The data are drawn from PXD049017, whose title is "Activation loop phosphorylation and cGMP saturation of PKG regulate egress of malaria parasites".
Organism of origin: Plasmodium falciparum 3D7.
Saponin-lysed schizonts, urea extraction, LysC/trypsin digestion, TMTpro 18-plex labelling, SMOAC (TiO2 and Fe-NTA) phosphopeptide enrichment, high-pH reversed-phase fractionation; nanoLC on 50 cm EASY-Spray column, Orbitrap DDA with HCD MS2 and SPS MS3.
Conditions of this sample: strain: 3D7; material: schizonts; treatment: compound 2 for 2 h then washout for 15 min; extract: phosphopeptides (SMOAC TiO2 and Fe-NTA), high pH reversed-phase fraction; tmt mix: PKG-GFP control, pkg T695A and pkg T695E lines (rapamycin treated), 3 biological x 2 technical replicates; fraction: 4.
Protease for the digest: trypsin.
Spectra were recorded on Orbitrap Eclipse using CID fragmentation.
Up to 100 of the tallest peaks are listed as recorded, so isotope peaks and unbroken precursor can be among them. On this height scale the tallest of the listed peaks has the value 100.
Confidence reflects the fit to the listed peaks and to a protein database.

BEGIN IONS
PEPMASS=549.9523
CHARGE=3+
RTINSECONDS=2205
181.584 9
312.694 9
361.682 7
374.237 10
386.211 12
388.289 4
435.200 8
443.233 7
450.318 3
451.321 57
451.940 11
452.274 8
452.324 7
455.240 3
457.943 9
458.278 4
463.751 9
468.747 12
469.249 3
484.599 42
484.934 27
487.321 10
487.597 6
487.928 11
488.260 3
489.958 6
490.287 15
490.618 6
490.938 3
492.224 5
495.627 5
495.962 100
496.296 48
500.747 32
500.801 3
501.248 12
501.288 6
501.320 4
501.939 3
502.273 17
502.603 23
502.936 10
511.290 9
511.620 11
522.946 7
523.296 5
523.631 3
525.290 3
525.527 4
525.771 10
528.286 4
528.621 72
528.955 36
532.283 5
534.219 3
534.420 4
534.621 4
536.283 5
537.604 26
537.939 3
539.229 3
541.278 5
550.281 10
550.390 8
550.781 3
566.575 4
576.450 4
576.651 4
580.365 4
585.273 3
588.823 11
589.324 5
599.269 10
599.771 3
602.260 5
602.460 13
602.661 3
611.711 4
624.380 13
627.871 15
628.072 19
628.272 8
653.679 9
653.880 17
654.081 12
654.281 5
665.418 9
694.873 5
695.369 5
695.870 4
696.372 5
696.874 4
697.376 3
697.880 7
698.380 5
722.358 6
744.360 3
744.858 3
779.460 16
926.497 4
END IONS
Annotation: 451.321 y(1) +K(tmtpro), 665.418 y(3) +DV, 779.460 y(4) +N, 926.497 y(5) +M(ox), 463.751 y(5)++, 532.283 y(6)++ +H, 588.823 y(7)++ +I, 722.358 b(3) +(tmtpro)-S(ph)IH, 361.682 b(3)++, 435.200 b(4)++ +M(ox), 492.224 b(5)++ +N, 599.269 b(7)++ +DV, 455.240 y(5)-NH3++, 487.321 b(2)-H3PO4, 624.380 b(3)-H3PO4, 312.694 b(3)-H3PO4++, 386.211 b(4)-H3PO4++, 443.233 b(5)-H3PO4++, 500.747 b(6)-H3PO4++, 528.621 p-CH4SO+++, 452.324 y(1) iso1, 501.248 b(6)-H3PO4++ iso1, 528.955 p-CH4SO+++ iso1, 589.324 y(7)++ iso1, 599.771 b(7)++ iso1
Putative peptide: (tmtpro)-S(ph)IHM(ox)NDVK(tmtpro) (confidence 99%)
Modified residues: a TMTpro tag on the N-terminus, phosphorylation on S1, oxidation on M4 and a TMTpro tag on K8
Elemental formula: C55[13C]14H117N14[15N]4O23PS
Calculated mass: 1646.8348 Da
Precursor error: +0.1 ppm
Matched intensity: 34%
Bonds covered: 6 of 7
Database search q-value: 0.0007
Source protein: Uncharacterized protein (PF3D7_0508900, Q8I414)
Location: 1465-1472
Species: Plasmodium falciparum
Observed mass: 1646.835 Da